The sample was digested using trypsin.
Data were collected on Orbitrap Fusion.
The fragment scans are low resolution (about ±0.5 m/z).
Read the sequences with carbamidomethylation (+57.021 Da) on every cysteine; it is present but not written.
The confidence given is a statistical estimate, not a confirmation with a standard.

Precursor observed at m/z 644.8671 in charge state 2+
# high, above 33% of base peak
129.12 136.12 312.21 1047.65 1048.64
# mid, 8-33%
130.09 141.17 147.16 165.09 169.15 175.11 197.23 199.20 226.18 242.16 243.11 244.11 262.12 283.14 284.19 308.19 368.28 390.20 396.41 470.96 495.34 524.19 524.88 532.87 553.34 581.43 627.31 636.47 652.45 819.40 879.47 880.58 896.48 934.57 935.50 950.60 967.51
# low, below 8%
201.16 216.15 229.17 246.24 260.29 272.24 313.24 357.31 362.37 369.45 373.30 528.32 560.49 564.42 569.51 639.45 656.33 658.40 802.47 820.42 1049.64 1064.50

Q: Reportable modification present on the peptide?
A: No, none.

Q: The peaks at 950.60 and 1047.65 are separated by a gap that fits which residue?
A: Taking the difference yields 97.05, in agreement with proline (P), residue mass 97.05.

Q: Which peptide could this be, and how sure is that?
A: KIPANIVYQDK - very high, 99%

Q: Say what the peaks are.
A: 129.12: y1-H2O | 1047.65: y9 | 1048.64: y9 isotope | 136.12: Y immonium | 553.34: y4 | 147.16: y1 | 879.47: y7 | 652.45: y5 | 262.12: y2 | 950.60: y8 | 242.16: b2 | 390.20: y3 | 880.58: y7 isotope | 373.30: y3-NH3